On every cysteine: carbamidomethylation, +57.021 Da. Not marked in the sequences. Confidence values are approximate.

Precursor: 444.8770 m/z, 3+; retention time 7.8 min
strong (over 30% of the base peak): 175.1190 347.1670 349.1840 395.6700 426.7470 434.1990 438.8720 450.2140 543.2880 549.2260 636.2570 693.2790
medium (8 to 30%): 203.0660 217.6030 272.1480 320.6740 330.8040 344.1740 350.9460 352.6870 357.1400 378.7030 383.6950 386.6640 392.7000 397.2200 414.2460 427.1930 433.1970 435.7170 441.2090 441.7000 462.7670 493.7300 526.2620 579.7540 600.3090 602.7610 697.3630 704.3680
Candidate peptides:
1) KREEPGSDSGDR (very strong, 99%)
Modified residues: none
Formula: C51H85N19O23
Intensity explained: 81%
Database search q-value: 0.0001
Protein match: Uncharacterized protein (TGME49_245560, S8G005)
Species: Toxoplasma gondii
Residues the ladder does not order: R2-E3, G10-D11
Labelled peaks: 434.20 -> y4, 438.87 -> prec-H2O(3+), 549.23 -> y5, 395.67 -> y8(2+), 450.21 -> b8(2+), 693.28 -> y7, 543.29 -> b4, 636.26 -> y6, 347.17 -> y3, 175.12 -> y1, 349.18 -> b6(2+), 526.26 -> b4-NH3, 320.67 -> b5(2+), 697.36 -> b6, 272.15 -> b4(2+), 392.70 -> b7(2+), 493.73 -> b9(2+), 579.75 -> b11(2+), 441.21 -> b8-H2O(2+), 602.76 -> y11(2+), 441.70 -> b8-NH3(2+), 386.66 -> y8-H2O(2+), 414.25 -> b3, 397.22 -> b3-NH3, 383.70 -> b7-H2O(2+), 217.60 -> y4(2+), 357.14 -> int PGSD, 203.07 -> int SD

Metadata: Sample organism: Toxoplasma gondii ME49. Sample conditions: extract: streptavidin enrichment of biotinylated proteins, in-gel tryptic digest. The enzyme used for digestion was trypsin.